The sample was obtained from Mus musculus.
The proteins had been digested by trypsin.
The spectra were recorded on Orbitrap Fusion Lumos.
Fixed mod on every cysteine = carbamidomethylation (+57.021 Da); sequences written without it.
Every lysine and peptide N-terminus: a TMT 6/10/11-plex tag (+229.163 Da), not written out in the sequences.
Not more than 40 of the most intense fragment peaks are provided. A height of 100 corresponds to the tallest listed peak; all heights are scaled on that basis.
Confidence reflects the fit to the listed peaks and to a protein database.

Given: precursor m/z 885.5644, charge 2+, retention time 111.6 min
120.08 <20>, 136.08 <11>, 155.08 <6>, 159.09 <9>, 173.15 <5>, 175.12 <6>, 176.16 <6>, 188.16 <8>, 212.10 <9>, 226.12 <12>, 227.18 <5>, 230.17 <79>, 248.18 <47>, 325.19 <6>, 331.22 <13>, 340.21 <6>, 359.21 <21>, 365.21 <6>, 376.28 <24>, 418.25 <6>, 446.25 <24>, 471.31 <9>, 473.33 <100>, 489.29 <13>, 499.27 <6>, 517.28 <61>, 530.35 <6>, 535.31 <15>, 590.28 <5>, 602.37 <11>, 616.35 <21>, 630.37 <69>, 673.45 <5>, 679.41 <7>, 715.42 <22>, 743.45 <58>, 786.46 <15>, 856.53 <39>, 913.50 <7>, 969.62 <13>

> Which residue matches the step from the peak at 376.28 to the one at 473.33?
The difference is 97.05, which corresponds to proline (P), residue mass 97.05.

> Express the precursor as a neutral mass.
A neutral mass of 1769.114 Da follows from (m/z − 1.00728) × 2.

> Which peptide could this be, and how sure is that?
#1 ESALILLQTVPK (confident)

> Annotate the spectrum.
227.18 is LI internal, 230.17 is intact tag, 331.22 is a1, 359.21 is b1, 376.28 is y1, 418.25 is a2, 446.25 is b2, 473.33 is y2, 489.29 is a3, 499.27 is b3-H2O, 517.28 is b3, 602.37 is a4, 630.37 is b4, 673.45 is y4, 743.45 is b5, 856.53 is b6, 969.62 is b7

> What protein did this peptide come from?
Proton-coupled zinc antiporter SLC30A1 (Slc30a1, Q60738), residues 333 to 344.